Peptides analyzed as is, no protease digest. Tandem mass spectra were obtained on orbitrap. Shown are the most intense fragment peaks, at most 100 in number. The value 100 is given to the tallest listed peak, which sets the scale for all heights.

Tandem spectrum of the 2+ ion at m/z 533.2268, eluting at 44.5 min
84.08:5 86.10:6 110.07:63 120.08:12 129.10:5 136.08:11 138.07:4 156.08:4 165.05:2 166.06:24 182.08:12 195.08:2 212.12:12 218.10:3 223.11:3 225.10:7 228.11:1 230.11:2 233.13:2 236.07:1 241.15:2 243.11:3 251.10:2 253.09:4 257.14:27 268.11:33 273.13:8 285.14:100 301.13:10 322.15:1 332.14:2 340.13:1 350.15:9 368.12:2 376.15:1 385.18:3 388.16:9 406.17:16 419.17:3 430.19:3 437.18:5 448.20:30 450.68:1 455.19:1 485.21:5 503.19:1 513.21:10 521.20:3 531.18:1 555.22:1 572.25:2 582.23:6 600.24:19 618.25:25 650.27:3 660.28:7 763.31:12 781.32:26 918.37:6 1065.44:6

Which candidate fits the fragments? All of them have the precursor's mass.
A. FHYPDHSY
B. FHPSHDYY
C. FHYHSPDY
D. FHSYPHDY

Answer: A

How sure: 0.99
Marked peaks: Imm-H 110.07, Imm-F 120.08, Imm-Y 136.08, y1 182.08, internal HS 225.10, y2-H2O 251.10, internal DH 253.09, a2 257.14, internal HY-CO 273.13, b2 285.14, internal HY 301.13, internal DHS 340.13, internal PDH 350.15, internal YPD 376.15, y3-H2O 388.16, y3 406.17, b3-H2O 430.19, internal PDHS 437.18, b3 448.20, y7-H2O(2+) 450.68, y4-H2O 503.19, internal HYPD 513.21, y4 521.20, y5-H2O 600.24, y5 618.25, b5 660.28, y6-H2O 763.31, y6 781.32, y7 918.37, precursor 1065.44